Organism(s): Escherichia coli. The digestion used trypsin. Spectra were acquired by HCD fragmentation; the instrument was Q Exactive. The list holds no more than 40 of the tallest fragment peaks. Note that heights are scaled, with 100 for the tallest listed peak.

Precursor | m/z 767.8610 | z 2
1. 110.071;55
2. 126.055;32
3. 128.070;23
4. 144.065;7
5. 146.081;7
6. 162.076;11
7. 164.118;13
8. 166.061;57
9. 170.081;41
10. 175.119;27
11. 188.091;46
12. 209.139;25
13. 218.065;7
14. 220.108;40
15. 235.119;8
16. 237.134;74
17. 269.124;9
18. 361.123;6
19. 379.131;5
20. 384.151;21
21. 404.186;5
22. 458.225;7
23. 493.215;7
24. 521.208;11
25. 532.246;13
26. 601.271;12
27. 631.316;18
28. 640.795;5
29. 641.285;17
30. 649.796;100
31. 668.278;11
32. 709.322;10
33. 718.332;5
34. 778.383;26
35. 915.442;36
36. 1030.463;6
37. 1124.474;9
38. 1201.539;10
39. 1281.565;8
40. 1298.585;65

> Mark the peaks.
175.119 is y1 +R, 404.186 is y3 +ND, 532.246 is y4 +Q, 631.316 is y5 +V, 778.383 is y6 +F, 915.442 is y7 +H, 458.225 is y7^2, 1030.463 is y8 +D, 1201.539 is y10 +GN, 601.271 is y10^2, 1298.585 is y11 +P, 649.796 is y11^2, 718.332 is y12^2 +H, 237.134 is b2 +VH, 1281.565 is y11-17, 640.795 is y11-18^2, 641.285 is y11-17^2, 709.322 is y12-18^2, 209.139 is a2, 235.119 is int. HP, 269.124 is int. PGN, 384.151 is int. PGND, 521.208 is int. PGNDH, 668.278 is int. PGNDHF, 110.071 is immonium H

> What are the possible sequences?
VHPGNDHFVQNDR - 99%

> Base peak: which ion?
That's y11^2 at m/z 649.796, in other words the last 11 residues (PGNDHFVQNDR), charge 2+.